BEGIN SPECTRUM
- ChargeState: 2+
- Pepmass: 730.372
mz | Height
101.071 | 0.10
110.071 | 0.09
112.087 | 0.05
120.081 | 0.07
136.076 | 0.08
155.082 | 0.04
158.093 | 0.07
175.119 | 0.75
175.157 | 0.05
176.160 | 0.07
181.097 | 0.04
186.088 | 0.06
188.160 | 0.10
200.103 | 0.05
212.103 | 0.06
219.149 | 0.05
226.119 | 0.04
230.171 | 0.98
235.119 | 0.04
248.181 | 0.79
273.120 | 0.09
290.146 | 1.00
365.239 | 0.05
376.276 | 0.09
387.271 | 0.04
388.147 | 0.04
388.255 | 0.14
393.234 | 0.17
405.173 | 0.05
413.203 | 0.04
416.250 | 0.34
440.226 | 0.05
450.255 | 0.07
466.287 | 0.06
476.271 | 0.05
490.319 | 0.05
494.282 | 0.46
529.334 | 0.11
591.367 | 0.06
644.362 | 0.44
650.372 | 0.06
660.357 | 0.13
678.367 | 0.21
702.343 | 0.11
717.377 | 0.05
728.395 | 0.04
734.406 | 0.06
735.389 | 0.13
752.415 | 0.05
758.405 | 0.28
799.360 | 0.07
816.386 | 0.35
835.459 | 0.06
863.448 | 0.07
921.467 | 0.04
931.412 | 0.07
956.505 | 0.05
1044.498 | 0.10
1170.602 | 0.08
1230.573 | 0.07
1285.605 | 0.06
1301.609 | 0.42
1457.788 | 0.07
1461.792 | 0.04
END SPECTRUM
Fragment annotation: {"y(1) +R": 175.119, "y(2) +D": 290.146, "y(3) +D": 405.173, "y(6) +PTV": 702.343, "y(7) +N": 816.386, "y(8) +D": 931.412, "y(9) +I": 1044.498, "b(1) +[+229.1629]-W": 416.250, "b(2) +I": 529.334, "b(3) +D": 644.362, "b(4) +N": 758.405, "b(6) +PT": 956.505, "b(8) +VD": 1170.602, "y(1)-NH3": 158.093, "y(2)-NH3": 273.120, "y(3)-NH3": 388.147, "y(7)-NH3": 799.360, "a(1)": 388.255, "internal NP": 212.103, "internal PTVD": 413.203, "Imm-R-NH3": 112.087, "cleaved tag": 230.171}
Possible sequences:
  [+229.1629]-WIDNPTVDDR (confidence 99%)
Modified residues: a TMT 6/10/11-plex tag on the N-terminus; Backbone bonds with an ion: 8 of 9; Species: Homo sapiens; Order not shown by the fragments: P5-T6

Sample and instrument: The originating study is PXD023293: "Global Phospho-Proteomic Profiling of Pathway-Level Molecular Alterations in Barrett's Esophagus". organism=Homo sapiens. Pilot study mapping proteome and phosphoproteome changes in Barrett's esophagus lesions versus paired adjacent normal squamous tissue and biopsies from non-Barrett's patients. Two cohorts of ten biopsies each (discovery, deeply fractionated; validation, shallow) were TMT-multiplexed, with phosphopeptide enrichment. Recorded for this sample: material: esophageal biopsy; multiplexed: Barrett's esophagus, paired adjacent normal and non-Barrett's control biopsies. Enzyme: trypsin. Spectra from Q Exactive HF-X. The software merged each recognised isotope cluster into one peak at charge 1.